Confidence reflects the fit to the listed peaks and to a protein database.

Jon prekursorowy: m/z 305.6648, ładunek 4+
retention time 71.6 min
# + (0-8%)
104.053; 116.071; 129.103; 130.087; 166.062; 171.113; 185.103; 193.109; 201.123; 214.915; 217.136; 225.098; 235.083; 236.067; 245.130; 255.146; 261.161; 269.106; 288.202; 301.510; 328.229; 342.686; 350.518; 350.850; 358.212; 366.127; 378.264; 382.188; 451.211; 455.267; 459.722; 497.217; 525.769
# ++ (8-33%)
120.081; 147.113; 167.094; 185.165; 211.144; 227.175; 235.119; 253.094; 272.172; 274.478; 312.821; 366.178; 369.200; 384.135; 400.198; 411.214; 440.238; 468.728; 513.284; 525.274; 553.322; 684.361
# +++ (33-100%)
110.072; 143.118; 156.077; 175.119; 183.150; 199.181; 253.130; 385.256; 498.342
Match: AVLDHMLAH[Carbamidomethyl]R
How sure: probable, 90%
Mods: carbamidomethylation on H9
Monoisotopic mass: 1218.6292 Da
Explained intensity: 34%
Protein: Enoyl-CoA delta isomerase 1, mitochondrial (ECI1, A0A8V0YYX3)
Protein positions: 297-306
Species: Gallus gallus
Neutral mass: 1218.630 Da
Order not fixed by the main ion series: A1-V2
Peak identities: {"y1": 175.12, "y2": 369.20, "y2 2+": 185.10, "y3": 440.24, "y4": 553.32, "y5": 684.36, "y5 2+": 342.69, "y6 2+": 411.21, "y6 3+": 274.48, "y7 2+": 468.73, "y7 3+": 312.82, "y8 2+": 525.27, "y8 3+": 350.52, "b2": 171.11, "y7-H2O 2+": 459.72, "a2": 143.12, "int LDH": 366.18, "int HML": 382.19, "int DHM": 384.14, "int LDHM": 497.22, "immonium M": 104.05, "immonium H": 110.07, "y8 3+ iso1": 350.85}

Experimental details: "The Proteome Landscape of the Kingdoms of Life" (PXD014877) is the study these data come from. Recorded for this sample: organism: Gallus gallus; fraction: high-pH fraction 7. Proteolytic enzyme: trypsin. MS/MS on Q Exactive, fragmentation by HCD.